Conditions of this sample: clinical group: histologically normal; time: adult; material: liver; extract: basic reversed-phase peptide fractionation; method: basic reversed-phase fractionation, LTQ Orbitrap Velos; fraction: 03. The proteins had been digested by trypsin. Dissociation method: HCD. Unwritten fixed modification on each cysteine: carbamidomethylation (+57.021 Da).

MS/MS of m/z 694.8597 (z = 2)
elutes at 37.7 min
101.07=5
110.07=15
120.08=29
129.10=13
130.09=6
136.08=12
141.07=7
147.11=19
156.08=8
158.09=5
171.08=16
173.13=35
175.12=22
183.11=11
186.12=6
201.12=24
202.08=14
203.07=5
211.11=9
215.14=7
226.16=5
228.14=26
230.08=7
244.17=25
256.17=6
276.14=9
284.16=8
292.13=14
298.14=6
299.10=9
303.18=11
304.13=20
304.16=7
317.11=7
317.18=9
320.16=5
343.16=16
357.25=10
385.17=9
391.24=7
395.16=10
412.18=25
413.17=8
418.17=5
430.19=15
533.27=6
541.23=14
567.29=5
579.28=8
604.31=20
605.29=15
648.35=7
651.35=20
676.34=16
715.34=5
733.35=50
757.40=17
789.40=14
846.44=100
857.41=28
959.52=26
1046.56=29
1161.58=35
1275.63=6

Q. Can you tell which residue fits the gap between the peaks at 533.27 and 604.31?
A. Observed 71.04, residue mass 71.04, matched to alanine (A).

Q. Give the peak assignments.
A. immonium Q = 101.07 | y1-NH3 = 158.09 | int. SI-CO = 173.13 | y1 = 175.12 | int. SI-H2O = 183.11 | int. SI = 201.12 | int. ND-CO = 202.08 | int. DS = 203.07 | b2-NH3 = 211.11 | b2 = 228.14 | int. ND = 230.08 | int. NDS-H2O = 299.10 | y2 = 303.18 | int. NDS = 317.11 | b3 = 343.16 | b4-H2O = 412.18 | b4-NH3 = 413.17 | b4 = 430.19 | y4 = 533.27 | y5 = 604.31 | y6-H2O = 715.34 | y6 = 733.35 | y7 = 846.44 | y8 = 959.52 | y9 = 1046.56 | y10 = 1161.58 | y11 = 1275.63

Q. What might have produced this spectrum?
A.
#1 LNDSILQ(deam)ATEQR (98%)

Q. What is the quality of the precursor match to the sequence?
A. The calculated m/z comes out at 694.8544, for an error of +7.6 ppm.